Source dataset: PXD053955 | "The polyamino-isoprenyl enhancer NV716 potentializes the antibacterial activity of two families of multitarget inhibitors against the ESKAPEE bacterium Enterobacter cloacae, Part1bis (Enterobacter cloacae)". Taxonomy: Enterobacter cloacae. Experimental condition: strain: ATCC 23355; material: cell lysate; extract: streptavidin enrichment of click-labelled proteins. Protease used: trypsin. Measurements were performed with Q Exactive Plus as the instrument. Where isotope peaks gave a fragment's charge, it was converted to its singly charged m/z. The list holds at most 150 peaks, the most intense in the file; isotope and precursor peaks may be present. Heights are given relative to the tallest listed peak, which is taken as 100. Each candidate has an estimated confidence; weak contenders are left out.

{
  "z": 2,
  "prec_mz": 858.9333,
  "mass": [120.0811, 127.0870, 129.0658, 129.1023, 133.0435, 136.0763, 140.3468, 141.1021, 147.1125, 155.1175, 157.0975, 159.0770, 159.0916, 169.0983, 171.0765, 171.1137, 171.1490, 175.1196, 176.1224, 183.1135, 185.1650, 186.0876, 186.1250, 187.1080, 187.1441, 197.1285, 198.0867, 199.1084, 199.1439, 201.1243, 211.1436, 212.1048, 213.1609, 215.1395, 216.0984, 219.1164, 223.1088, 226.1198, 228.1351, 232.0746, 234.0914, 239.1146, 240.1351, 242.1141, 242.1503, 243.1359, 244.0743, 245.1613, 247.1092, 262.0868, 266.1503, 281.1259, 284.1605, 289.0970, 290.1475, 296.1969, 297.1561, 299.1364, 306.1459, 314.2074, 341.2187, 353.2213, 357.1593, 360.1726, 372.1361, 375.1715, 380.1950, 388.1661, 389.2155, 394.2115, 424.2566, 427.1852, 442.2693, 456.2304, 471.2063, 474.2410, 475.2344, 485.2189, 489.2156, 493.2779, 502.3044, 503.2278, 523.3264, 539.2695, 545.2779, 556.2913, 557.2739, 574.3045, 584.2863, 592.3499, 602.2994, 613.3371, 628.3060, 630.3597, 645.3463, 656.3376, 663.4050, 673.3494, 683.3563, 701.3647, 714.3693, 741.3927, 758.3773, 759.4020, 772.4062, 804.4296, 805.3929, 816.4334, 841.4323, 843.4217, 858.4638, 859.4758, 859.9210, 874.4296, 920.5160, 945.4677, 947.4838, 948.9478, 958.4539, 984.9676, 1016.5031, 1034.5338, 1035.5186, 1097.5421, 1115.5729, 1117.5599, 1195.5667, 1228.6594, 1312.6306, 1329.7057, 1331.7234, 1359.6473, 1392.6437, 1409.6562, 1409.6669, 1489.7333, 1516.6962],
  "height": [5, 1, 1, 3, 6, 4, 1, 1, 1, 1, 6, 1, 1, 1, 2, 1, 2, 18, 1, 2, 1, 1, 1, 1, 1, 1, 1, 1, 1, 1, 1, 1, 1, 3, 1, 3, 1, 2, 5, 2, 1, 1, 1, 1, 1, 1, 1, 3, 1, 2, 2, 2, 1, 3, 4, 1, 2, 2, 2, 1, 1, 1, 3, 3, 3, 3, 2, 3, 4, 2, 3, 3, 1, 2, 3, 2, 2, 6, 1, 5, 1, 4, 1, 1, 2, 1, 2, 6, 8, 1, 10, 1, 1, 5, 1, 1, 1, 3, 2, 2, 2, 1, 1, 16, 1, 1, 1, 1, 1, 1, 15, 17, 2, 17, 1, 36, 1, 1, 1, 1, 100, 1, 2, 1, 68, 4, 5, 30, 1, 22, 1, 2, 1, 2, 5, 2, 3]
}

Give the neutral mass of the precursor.
The neutral mass is 1715.852 Da, from (m/z − 1.00728) × 2.

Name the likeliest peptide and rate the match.
1. VGAC[Carbamidomethyl]TLVAADEQIVDR - 99%

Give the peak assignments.
y1 175.1196
y2 290.1475
y3 389.2155
y4 502.3044
y5 630.3597
y6 759.4020
y7 874.4296
y8 945.4677
y9 1016.5031
y10 1115.5729
y11 1228.6594
y12 1329.7057
y13 1489.7333
b2 157.0975
b3 228.1351
b4 388.1661
b5 489.2156
b6 602.2994
b7 701.3647
b8 772.4062
y5-NH3 613.3371
y6-H2O 741.3927
b5-H2O 471.2063
b6-H2O 584.2863
b7-H2O 683.3563
a2 129.1023
a4 360.1726
a6 574.3045
internal GA 129.0658
internal VA 171.1137
internal LV-CO 185.1650
internal TL-CO 187.1441
internal TL-H2O 197.1285
internal LV 213.1609
internal TL 215.1395
internal AC[Carbamidomethyl] 232.0746
internal C[Carbamidomethyl]T-CO 234.0914
internal QI 242.1503
internal C[Carbamidomethyl]T-H2O 244.0743
internal C[Carbamidomethyl]T 262.0868
internal GAC[Carbamidomethyl] 289.0970
internal TLV-H2O 296.1969
internal TLV 314.2074
internal QIV 341.2187
internal C[Carbamidomethyl]TL-H2O 357.1593
internal C[Carbamidomethyl]TL 375.1715
internal C[Carbamidomethyl]TLV 474.2410
imm(C(cam)) 133.0435
y1 M+1 176.1224